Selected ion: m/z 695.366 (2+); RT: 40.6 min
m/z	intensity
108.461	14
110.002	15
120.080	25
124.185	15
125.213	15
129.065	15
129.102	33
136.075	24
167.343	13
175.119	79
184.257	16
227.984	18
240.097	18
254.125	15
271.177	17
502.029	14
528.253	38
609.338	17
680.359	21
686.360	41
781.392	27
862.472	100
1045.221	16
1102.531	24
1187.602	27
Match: [Acetyl]-SQNRPGVFSSLR
Certainty: 90%
Formula: C59H96N20O19 | Calculated mass: 1388.7161 Da | Backbone bonds with an ion: 4 of 11 | Protein match: Protein kinase domain-containing protein (ASPBRDRAFT_198794, A0A1L9UC55) | Organism: Aspergillus brasiliensis | Residues whose order the peaks leave open: S1-R4, P5-V7, F8-S10
Explained peaks: 120.080 (F immonium) | 175.119 (y1) | 240.097 (b2-H2O) | 271.177 (y2-NH3) | 528.253 (b4) | 609.338 (y5) | 686.360 (prec-H2O++) | 781.392 (b7) | 862.472 (y8) | 1102.531 (b10)

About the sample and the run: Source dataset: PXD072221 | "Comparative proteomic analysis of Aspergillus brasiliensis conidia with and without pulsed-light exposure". Species sampled: Aspergillus brasiliensis CBS 101740. Sample conditions: strain: CBS 101740; material: conidia; treatment: untreated control; dose: 0 J/cm2. Peptides were generated by digestion with trypsin. Spectra were acquired on Q Exactive HF.